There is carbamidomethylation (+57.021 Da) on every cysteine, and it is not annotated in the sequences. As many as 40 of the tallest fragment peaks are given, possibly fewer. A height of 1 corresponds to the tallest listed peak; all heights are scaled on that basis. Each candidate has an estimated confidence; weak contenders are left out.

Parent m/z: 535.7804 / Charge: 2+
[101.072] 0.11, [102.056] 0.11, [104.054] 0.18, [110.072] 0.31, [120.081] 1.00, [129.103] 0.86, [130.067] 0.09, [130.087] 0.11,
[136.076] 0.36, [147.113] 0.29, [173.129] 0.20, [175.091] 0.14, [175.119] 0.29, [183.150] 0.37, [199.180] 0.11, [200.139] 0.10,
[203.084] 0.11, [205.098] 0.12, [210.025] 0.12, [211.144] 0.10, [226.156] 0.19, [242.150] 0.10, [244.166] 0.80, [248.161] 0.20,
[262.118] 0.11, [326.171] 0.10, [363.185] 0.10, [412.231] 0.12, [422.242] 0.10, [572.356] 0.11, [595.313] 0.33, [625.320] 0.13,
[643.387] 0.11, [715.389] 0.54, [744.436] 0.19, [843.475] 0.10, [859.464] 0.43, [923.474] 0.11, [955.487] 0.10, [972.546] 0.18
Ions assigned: 147.113 y1 +K, 248.161 y2 +T, 363.185 y3 +D, 625.320 y5 +YV, 923.474 y8 +GLQ, 205.098 b2 +FG, 129.103 y1-H2O, 130.087 y1-NH3, 101.072 Imm-Q, 120.081 Imm-F, 136.076 Imm-Y
Possible peptides:
1. FGLQYVDTK - 95%
PTMs: none | Chemical formula: C50H75N11O15 | Monoisotopic mass: 1069.5444 Da | Precursor mass error: +1.7 ppm | Share of listed intensity explained: 37% | Source protein: FERM domain-containing protein (DPMN_055454, A0A9D4CQT9) | Residues: 45-53 | Order taken from the database: L3-Q4, Y5-V6

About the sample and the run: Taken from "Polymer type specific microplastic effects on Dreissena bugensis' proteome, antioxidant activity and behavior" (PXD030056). Species: Dreissena rostriformis bugensis. Recorded for this sample: material: digestive gland. Protein cleavage by trypsin. Mass spectrometer used: Q Exactive HF-X.